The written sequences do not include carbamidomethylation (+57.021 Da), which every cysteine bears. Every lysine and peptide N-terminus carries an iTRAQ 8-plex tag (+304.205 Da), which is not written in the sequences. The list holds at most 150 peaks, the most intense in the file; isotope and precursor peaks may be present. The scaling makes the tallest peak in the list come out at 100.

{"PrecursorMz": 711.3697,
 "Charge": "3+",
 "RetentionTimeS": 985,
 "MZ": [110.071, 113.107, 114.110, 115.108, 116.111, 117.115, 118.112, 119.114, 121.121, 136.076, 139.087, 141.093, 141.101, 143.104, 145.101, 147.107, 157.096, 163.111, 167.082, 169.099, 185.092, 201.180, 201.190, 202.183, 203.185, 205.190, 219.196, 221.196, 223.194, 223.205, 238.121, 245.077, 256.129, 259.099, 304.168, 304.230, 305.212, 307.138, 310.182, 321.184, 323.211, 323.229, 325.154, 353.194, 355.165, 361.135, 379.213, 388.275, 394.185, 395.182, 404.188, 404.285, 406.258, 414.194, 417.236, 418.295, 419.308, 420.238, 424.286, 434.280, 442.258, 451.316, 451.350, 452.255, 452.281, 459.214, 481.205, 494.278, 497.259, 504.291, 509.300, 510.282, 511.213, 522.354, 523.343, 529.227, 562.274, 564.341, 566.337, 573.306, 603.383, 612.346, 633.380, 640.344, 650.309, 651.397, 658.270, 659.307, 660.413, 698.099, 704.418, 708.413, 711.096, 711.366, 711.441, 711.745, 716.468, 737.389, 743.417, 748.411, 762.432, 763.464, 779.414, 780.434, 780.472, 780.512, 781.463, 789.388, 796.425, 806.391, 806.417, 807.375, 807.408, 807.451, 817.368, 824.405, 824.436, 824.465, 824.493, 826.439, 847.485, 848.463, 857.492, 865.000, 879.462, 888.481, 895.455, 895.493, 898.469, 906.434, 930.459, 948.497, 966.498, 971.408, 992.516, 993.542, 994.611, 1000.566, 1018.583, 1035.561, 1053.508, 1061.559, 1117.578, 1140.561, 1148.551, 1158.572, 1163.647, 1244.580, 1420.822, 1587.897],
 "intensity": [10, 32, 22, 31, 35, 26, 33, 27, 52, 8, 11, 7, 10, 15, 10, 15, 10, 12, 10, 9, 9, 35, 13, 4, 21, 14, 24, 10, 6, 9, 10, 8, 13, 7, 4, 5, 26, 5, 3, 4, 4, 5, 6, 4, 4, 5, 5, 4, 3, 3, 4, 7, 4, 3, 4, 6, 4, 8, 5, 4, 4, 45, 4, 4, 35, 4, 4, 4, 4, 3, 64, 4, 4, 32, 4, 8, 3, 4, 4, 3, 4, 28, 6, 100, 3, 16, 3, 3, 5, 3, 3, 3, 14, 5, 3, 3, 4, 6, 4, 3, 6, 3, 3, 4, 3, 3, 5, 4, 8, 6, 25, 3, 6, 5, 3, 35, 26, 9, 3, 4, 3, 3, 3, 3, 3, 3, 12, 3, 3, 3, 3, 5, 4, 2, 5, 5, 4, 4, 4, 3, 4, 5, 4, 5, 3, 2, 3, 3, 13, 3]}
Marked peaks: y1 (451.316), y2 (522.354), y3 (651.397), y4 (780.434), y5 (895.455), y6 (966.498), y8 (1140.561), b1 (452.281), b2 (509.300), b3 (640.344), b4 (737.389), b5 (824.436), b7 (992.516), y3-H2O (633.380), y4-H2O (762.432), y6-H2O (948.497), y8-NH3++ (562.274), b5-H2O (806.417), b8-H2O (1061.559), b9-H2O (1148.551), a1 (424.286), a3 (612.346), a5 (796.425), internal PS-CO (157.096), internal PS-H2O (167.082), internal PS (185.092), internal DE (245.077), internal SPA (256.129), internal SSAD (361.135), internal PASSA (414.194), intact tag (305.212), reporter ion (113.107), reporter ion (114.110), reporter ion (115.108), reporter ion (116.111), reporter ion (117.115), reporter ion (118.112), reporter ion (119.114), reporter ion (121.121)
Top hit: FGMPSPASSADEEAK 99%
Mods: only the fixed ones | Chemical formula: C78[13C]14H146N22[15N]2O31S | Theoretical neutral mass: 2131.0717 Da | Error: +7.3 ppm | Share of listed intensity explained: 55% | Precursor neutral mass: 2131.087 Da

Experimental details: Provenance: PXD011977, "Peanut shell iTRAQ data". Origin (species): Arachis hypogaea. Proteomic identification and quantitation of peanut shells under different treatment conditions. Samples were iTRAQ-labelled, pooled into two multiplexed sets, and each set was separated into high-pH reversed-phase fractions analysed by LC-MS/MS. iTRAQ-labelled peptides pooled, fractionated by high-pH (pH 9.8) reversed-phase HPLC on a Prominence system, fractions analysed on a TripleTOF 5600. Recorded for this sample: run type: fraction series; material: shell; extract: high-pH reversed-phase peptide fraction; itraq channels: mixed treatment conditions. Digestion enzyme: trypsin. Instrument used: TripleTOF 5600.